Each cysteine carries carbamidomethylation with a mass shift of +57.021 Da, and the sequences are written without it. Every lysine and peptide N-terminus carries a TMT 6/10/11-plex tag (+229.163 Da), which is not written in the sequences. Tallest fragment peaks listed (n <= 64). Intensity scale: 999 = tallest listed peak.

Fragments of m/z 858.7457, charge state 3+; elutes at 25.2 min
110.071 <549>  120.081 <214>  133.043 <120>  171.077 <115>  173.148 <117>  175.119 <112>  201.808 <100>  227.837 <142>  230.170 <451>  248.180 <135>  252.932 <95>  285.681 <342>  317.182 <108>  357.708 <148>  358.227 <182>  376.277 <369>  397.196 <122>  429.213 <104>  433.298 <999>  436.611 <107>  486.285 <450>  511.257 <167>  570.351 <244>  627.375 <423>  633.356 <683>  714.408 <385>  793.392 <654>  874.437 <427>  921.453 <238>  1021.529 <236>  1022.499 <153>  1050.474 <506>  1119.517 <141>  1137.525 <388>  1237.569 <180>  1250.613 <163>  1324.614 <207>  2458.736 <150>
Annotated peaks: 376.277 -> y1, 433.298 -> y2, 570.351 -> y3, 285.681 -> y3 2+, 627.375 -> y4, 714.408 -> y5, 357.708 -> y5 2+, 874.437 -> y6, 511.257 -> y7 2+, 1237.569 -> y9, 1324.614 -> y10, 358.227 -> b1, 486.285 -> b2, 633.356 -> b3, 793.392 -> b4, 921.453 -> b5, 1050.474 -> b6, 1137.525 -> b7, 1250.613 -> b8, 429.213 -> y6-NH3 2+, 1119.517 -> b7-H2O, 110.071 -> imm(H), 120.081 -> imm(F), 133.043 -> imm(C(cam)), 230.170 -> cleaved tag
Matches:
- QQFCQESLSSEFCSGHGK, confident
Mods: only the fixed ones
Chemical formula: C103[13C]8H170N28[15N]2O36S2
Calculated monoisotopic mass: 2573.2045 Da
Mass error: +4.2 ppm
Organism: Homo sapiens

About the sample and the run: Species: Homo sapiens. Sample details: material: vitreous humor. Protease for the digest: trypsin. The instrument in this experiment was Orbitrap Exploris 480; ions were fragmented by HCD.